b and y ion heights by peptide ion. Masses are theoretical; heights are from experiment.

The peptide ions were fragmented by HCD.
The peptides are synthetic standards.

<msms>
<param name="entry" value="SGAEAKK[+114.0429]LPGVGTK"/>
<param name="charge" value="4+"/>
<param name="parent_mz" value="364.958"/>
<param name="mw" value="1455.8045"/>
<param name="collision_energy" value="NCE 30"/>
<peaks>
<pt moz="558.325" intensity="1.000" ann="y6"/>
<pt moz="305.182" intensity="0.690" ann="y3"/>
<pt moz="461.272" intensity="0.480" ann="y5"/>
<pt moz="279.666" intensity="0.370" ann="y6^2"/>
<pt moz="147.113" intensity="0.340" ann="y1"/>
<pt moz="145.061" intensity="0.330" ann="b2"/>
<pt moz="404.250" intensity="0.180" ann="y4"/>
<pt moz="248.160" intensity="0.140" ann="y2"/>
<pt moz="216.098" intensity="0.130" ann="b3"/>
<pt moz="671.409" intensity="0.090" ann="y7"/>
<pt moz="556.843" intensity="0.080" ann="y10^2"/>
<pt moz="345.140" intensity="0.060" ann="b4"/>
<pt moz="521.324" intensity="0.050" ann="y9^2"/>
<pt moz="621.364" intensity="0.040" ann="y11^2"/>
<pt moz="202.629" intensity="0.030" ann="y4^2"/>
<pt moz="416.178" intensity="0.030" ann="b5"/>
<pt moz="438.258" intensity="0.030" ann="y12^3"/>
<pt moz="656.883" intensity="0.030" ann="y12^2"/>
<pt moz="786.410" intensity="0.030" ann="b7"/>
</peaks>
</msms>

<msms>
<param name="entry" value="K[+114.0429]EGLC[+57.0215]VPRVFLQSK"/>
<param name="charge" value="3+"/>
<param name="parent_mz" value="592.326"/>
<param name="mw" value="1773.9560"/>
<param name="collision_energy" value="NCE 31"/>
<peaks>
<pt moz="702.395" intensity="1.000" ann="y12^2"/>
<pt moz="766.916" intensity="0.380" ann="y13^2"/>
<pt moz="234.145" intensity="0.130" ann="y2"/>
<pt moz="617.342" intensity="0.120" ann="y10^2"/>
<pt moz="372.188" intensity="0.090" ann="b2"/>
<pt moz="147.113" intensity="0.060" ann="y1"/>
<pt moz="673.884" intensity="0.060" ann="y11^2"/>
<pt moz="487.793" intensity="0.050" ann="y8^2"/>
<pt moz="650.845" intensity="0.050" ann="b10^2"/>
<pt moz="707.387" intensity="0.050" ann="b11^2"/>
<pt moz="974.578" intensity="0.050" ann="y8"/>
<pt moz="771.417" intensity="0.040" ann="b12^2"/>
<pt moz="537.327" intensity="0.030" ann="y9^2"/>
<pt moz="542.293" intensity="0.030" ann="b4"/>
<pt moz="577.311" intensity="0.030" ann="b9^2"/>
<pt moz="362.203" intensity="0.020" ann="y3"/>
<pt moz="429.209" intensity="0.020" ann="b3"/>
<pt moz="622.356" intensity="0.020" ann="y5"/>
<pt moz="801.392" intensity="0.020" ann="b6"/>
<pt moz="814.932" intensity="0.020" ann="b13^2"/>
<pt moz="475.287" intensity="0.010" ann="y4"/>
<pt moz="721.424" intensity="0.010" ann="y6"/>
</peaks>
</msms>

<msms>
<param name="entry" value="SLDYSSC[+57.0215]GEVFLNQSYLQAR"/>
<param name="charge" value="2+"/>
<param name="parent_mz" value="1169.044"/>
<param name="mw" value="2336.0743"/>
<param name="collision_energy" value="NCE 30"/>
<peaks>
<pt moz="1239.648" intensity="1.000" ann="y10"/>
<pt moz="979.496" intensity="0.810" ann="y8"/>
<pt moz="1092.580" intensity="0.650" ann="y9"/>
<pt moz="316.150" intensity="0.580" ann="b3"/>
<pt moz="737.394" intensity="0.410" ann="y6"/>
<pt moz="1338.716" intensity="0.400" ann="y11"/>
<pt moz="487.299" intensity="0.330" ann="y4"/>
<pt moz="374.215" intensity="0.320" ann="y3"/>
<pt moz="865.453" intensity="0.310" ann="y7"/>
<pt moz="246.156" intensity="0.280" ann="y2"/>
<pt moz="1524.781" intensity="0.270" ann="y13"/>
<pt moz="650.362" intensity="0.210" ann="y5"/>
<pt moz="175.119" intensity="0.200" ann="y1"/>
<pt moz="201.123" intensity="0.190" ann="b2"/>
<pt moz="479.214" intensity="0.110" ann="b4"/>
<pt moz="1684.811" intensity="0.110" ann="y14"/>
<pt moz="566.246" intensity="0.100" ann="b5"/>
<pt moz="1771.843" intensity="0.100" ann="y15"/>
<pt moz="999.372" intensity="0.090" ann="b9"/>
<pt moz="1467.759" intensity="0.090" ann="y12"/>
<pt moz="1098.441" intensity="0.060" ann="b10"/>
<pt moz="1858.875" intensity="0.040" ann="y16"/>
<pt moz="870.330" intensity="0.030" ann="b8"/>
<pt moz="653.278" intensity="0.020" ann="b6"/>
<pt moz="1245.509" intensity="0.020" ann="b11"/>
<pt moz="813.308" intensity="0.010" ann="b7"/>
</peaks>
</msms>

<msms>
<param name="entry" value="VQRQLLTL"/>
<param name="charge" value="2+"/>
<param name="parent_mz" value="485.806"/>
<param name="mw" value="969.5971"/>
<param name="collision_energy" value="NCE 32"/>
<peaks>
<pt moz="738.462" intensity="1.000" ann="b6"/>
<pt moz="625.378" intensity="0.860" ann="b5"/>
<pt moz="233.150" intensity="0.790" ann="y2"/>
<pt moz="132.102" intensity="0.420" ann="y1"/>
<pt moz="512.294" intensity="0.280" ann="b4"/>
<pt moz="839.510" intensity="0.230" ann="b7"/>
<pt moz="743.477" intensity="0.140" ann="y6"/>
<pt moz="256.651" intensity="0.120" ann="b4^2"/>
<pt moz="384.235" intensity="0.110" ann="b3"/>
<pt moz="313.193" intensity="0.100" ann="b5^2"/>
<pt moz="871.536" intensity="0.100" ann="y7"/>
<pt moz="420.259" intensity="0.090" ann="b7^2"/>
<pt moz="228.134" intensity="0.060" ann="b2"/>
</peaks>
</msms>

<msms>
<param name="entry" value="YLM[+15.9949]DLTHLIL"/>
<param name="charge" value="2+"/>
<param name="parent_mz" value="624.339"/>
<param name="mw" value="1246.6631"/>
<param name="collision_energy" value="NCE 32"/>
<peaks>
<pt moz="445.707" intensity="1.000" ann="b7^2"/>
<pt moz="971.523" intensity="0.510" ann="y8"/>
<pt moz="277.155" intensity="0.500" ann="b2"/>
<pt moz="890.408" intensity="0.400" ann="b7"/>
<pt moz="1003.492" intensity="0.320" ann="b8"/>
<pt moz="502.250" intensity="0.280" ann="b8^2"/>
<pt moz="245.186" intensity="0.240" ann="y2"/>
<pt moz="495.329" intensity="0.190" ann="y4"/>
<pt moz="824.488" intensity="0.160" ann="y7"/>
<pt moz="424.190" intensity="0.140" ann="b3"/>
<pt moz="132.102" intensity="0.130" ann="y1"/>
<pt moz="753.349" intensity="0.130" ann="b6"/>
<pt moz="539.217" intensity="0.110" ann="b4"/>
<pt moz="596.377" intensity="0.110" ann="y5"/>
<pt moz="1084.607" intensity="0.080" ann="y9"/>
<pt moz="652.301" intensity="0.060" ann="b5"/>
<pt moz="709.461" intensity="0.060" ann="y6"/>
<pt moz="542.807" intensity="0.050" ann="y9^2"/>
<pt moz="1116.576" intensity="0.050" ann="b9"/>
<pt moz="486.265" intensity="0.030" ann="y8^2"/>
<pt moz="358.270" intensity="0.010" ann="y3"/>
</peaks>
</msms>

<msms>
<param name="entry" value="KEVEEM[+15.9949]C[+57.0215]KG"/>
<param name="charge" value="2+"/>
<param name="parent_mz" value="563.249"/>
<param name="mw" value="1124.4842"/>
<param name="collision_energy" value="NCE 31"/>
<peaks>
<pt moz="997.396" intensity="1.000" ann="y8"/>
<pt moz="868.354" intensity="0.972" ann="y7"/>
<pt moz="769.286" intensity="0.444" ann="y6"/>
<pt moz="640.243" intensity="0.417" ann="y5"/>
<pt moz="357.213" intensity="0.361" ann="b3"/>
<pt moz="364.165" intensity="0.361" ann="y3"/>
<pt moz="922.365" intensity="0.361" ann="b7"/>
<pt moz="762.334" intensity="0.333" ann="b6"/>
<pt moz="204.134" intensity="0.250" ann="y2"/>
<pt moz="258.145" intensity="0.222" ann="b2"/>
<pt moz="511.200" intensity="0.194" ann="y4"/>
<pt moz="486.256" intensity="0.139" ann="b4"/>
</peaks>
</msms>

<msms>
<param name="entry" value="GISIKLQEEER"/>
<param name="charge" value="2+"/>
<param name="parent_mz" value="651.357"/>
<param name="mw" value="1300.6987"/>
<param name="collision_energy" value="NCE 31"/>
<peaks>
<pt moz="803.389" intensity="1.000" ann="y6"/>
<pt moz="931.484" intensity="0.790" ann="y7"/>
<pt moz="566.304" intensity="0.660" ann="y9^2"/>
<pt moz="258.145" intensity="0.450" ann="b3"/>
<pt moz="690.305" intensity="0.430" ann="y5"/>
<pt moz="466.246" intensity="0.410" ann="y7^2"/>
<pt moz="1131.600" intensity="0.280" ann="y9"/>
<pt moz="522.788" intensity="0.260" ann="y8^2"/>
<pt moz="304.162" intensity="0.220" ann="y2"/>
<pt moz="175.119" intensity="0.190" ann="y1"/>
<pt moz="171.113" intensity="0.180" ann="b2"/>
<pt moz="562.247" intensity="0.170" ann="y4"/>
<pt moz="612.408" intensity="0.120" ann="b6"/>
<pt moz="1044.568" intensity="0.120" ann="y8"/>
<pt moz="433.204" intensity="0.100" ann="y3"/>
<pt moz="371.229" intensity="0.040" ann="b4"/>
<pt moz="740.466" intensity="0.040" ann="b7"/>
<pt moz="998.552" intensity="0.040" ann="b9"/>
<pt moz="499.324" intensity="0.030" ann="b5"/>
<pt moz="1127.594" intensity="0.030" ann="b10"/>
</peaks>
</msms>

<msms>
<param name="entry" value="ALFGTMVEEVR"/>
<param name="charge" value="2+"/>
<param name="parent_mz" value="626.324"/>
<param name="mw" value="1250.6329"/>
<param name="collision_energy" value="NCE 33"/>
<peaks>
<pt moz="920.451" intensity="1.000" ann="y8"/>
<pt moz="1067.519" intensity="0.730" ann="y9"/>
<pt moz="631.341" intensity="0.510" ann="y5"/>
<pt moz="762.381" intensity="0.460" ann="y6"/>
<pt moz="185.128" intensity="0.440" ann="b2"/>
<pt moz="532.273" intensity="0.360" ann="y4"/>
<pt moz="863.429" intensity="0.300" ann="y7"/>
<pt moz="274.187" intensity="0.220" ann="y2"/>
<pt moz="175.119" intensity="0.120" ann="y1"/>
<pt moz="403.230" intensity="0.100" ann="y3"/>
<pt moz="332.197" intensity="0.040" ann="b3"/>
<pt moz="432.218" intensity="0.030" ann="y7^2"/>
<pt moz="534.263" intensity="0.030" ann="y9^2"/>
<pt moz="316.174" intensity="0.020" ann="y5^2"/>
<pt moz="381.694" intensity="0.020" ann="y6^2"/>
<pt moz="389.218" intensity="0.020" ann="b4"/>
<pt moz="490.266" intensity="0.020" ann="b5"/>
</peaks>
</msms>

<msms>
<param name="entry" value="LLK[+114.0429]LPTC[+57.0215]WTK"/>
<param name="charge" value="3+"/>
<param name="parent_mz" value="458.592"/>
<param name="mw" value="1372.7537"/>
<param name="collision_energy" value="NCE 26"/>
<peaks>
<pt moz="792.371" intensity="1.000" ann="y6"/>
<pt moz="396.689" intensity="0.500" ann="y6^2"/>
<pt moz="469.313" intensity="0.390" ann="b3"/>
<pt moz="594.270" intensity="0.370" ann="y4"/>
<pt moz="574.300" intensity="0.310" ann="y8^2"/>
<pt moz="227.175" intensity="0.270" ann="b2"/>
<pt moz="695.318" intensity="0.260" ann="y5"/>
<pt moz="630.842" intensity="0.240" ann="y9^2"/>
<pt moz="582.397" intensity="0.230" ann="b4"/>
<pt moz="434.240" intensity="0.120" ann="y3"/>
<pt moz="905.455" intensity="0.110" ann="y7"/>
<pt moz="235.160" intensity="0.080" ann="b3^2"/>
<pt moz="147.113" intensity="0.070" ann="y1"/>
<pt moz="248.160" intensity="0.040" ann="y2"/>
<pt moz="340.229" intensity="0.030" ann="b5^2"/>
</peaks>
</msms>

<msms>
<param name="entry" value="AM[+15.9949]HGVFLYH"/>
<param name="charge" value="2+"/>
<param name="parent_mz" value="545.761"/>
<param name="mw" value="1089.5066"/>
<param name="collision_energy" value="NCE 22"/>
<peaks>
<pt moz="436.724" intensity="1.000" ann="y7^2"/>
<pt moz="156.077" intensity="0.740" ann="y1"/>
<pt moz="935.444" intensity="0.620" ann="b8"/>
<pt moz="872.441" intensity="0.500" ann="y7"/>
<pt moz="735.382" intensity="0.390" ann="y6"/>
<pt moz="772.381" intensity="0.200" ann="b7"/>
<pt moz="219.080" intensity="0.190" ann="b2"/>
<pt moz="512.229" intensity="0.140" ann="b5"/>
<pt moz="319.140" intensity="0.130" ann="y2"/>
<pt moz="432.224" intensity="0.130" ann="y3"/>
<pt moz="510.242" intensity="0.130" ann="y8^2"/>
<pt moz="579.293" intensity="0.130" ann="y4"/>
<pt moz="356.139" intensity="0.120" ann="b3"/>
<pt moz="659.297" intensity="0.090" ann="b6"/>
<pt moz="678.361" intensity="0.080" ann="y5"/>
<pt moz="413.160" intensity="0.050" ann="b4"/>
</peaks>
</msms>

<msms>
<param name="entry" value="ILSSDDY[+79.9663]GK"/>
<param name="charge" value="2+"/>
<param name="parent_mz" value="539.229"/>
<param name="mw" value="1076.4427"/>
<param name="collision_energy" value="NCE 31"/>
<peaks>
<pt moz="851.282" intensity="1.000" ann="y7"/>
<pt moz="227.175" intensity="0.210" ann="b2"/>
<pt moz="964.366" intensity="0.160" ann="y8"/>
<pt moz="764.250" intensity="0.150" ann="y6"/>
<pt moz="562.191" intensity="0.100" ann="y4"/>
<pt moz="447.164" intensity="0.090" ann="y3"/>
<pt moz="677.218" intensity="0.090" ann="y5"/>
<pt moz="204.134" intensity="0.020" ann="y2"/>
<pt moz="314.207" intensity="0.020" ann="b3"/>
<pt moz="482.687" intensity="0.020" ann="y8^2"/>
<pt moz="147.113" intensity="0.010" ann="y1"/>
</peaks>
</msms>

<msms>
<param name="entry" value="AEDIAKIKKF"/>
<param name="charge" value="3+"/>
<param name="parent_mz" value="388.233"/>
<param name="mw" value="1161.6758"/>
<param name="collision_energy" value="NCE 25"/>
<peaks>
<pt moz="481.805" intensity="1.000" ann="y8^2"/>
<pt moz="546.327" intensity="0.540" ann="y9^2"/>
<pt moz="201.087" intensity="0.170" ann="b2"/>
<pt moz="424.292" intensity="0.150" ann="y7^2"/>
<pt moz="734.492" intensity="0.120" ann="y6"/>
<pt moz="367.750" intensity="0.080" ann="y6^2"/>
<pt moz="294.181" intensity="0.070" ann="y2"/>
<pt moz="663.455" intensity="0.060" ann="y5"/>
<pt moz="166.086" intensity="0.050" ann="y1"/>
<pt moz="535.360" intensity="0.050" ann="y4"/>
<pt moz="316.114" intensity="0.030" ann="b3"/>
<pt moz="422.276" intensity="0.030" ann="y3"/>
<pt moz="429.198" intensity="0.010" ann="b4"/>
<pt moz="499.306" intensity="0.010" ann="b9^2"/>
</peaks>
</msms>